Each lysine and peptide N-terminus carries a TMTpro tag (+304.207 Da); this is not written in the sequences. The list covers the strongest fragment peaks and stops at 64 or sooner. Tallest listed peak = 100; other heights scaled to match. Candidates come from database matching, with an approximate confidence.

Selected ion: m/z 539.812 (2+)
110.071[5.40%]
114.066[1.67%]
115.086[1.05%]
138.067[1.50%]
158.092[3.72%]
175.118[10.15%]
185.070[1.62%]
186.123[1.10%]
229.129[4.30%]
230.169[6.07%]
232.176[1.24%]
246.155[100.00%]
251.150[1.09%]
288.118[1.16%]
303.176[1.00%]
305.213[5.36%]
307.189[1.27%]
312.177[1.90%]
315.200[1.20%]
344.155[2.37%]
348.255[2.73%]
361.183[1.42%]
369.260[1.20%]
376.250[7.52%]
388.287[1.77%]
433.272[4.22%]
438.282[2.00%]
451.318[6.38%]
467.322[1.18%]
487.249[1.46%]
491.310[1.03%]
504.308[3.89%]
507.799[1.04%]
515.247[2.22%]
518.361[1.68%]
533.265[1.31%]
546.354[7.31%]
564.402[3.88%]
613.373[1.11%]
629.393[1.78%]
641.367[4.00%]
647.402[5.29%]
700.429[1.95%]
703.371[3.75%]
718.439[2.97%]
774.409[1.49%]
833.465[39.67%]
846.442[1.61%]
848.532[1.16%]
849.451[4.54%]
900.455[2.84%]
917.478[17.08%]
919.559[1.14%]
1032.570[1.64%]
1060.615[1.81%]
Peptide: AGLTADAR (confidence 0.99)
Modifications: only the fixed ones | Chemical formula: C39[13C]7H80N12[15N]2O15 | Backbone bonds with an ion: 7 of 7 | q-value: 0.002 | Observed mass: 1077.609 Da | Order not fixed by the main ion series: none
Assignments:
158.092	y1-NH3+
175.118	y1+
229.129	y2-NH3+
246.155	y2+
288.118	int TAD
305.213	tag ion
344.155	y3-NH3+
348.255	a1+
361.183	y3+
376.250	b1+
433.272	b2+
518.361	a3+
533.265	y5+
546.354	b3+
629.393	b4-H2O+
647.402	b4+
700.429	b5-H2O+
703.371	y7+
718.439	b5+
833.465	b6+

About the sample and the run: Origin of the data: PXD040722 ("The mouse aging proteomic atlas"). Taxon: Mus musculus. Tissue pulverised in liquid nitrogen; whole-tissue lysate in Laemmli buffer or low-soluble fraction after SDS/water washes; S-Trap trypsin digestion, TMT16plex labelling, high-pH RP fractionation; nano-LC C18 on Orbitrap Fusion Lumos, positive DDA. The sample: strain: C57BL/6J; genotype: wild type; mixed in run: ages 6, 15, 24 and 30 months. Digest: trypsin. Mass spectrometer: Orbitrap Fusion Lumos.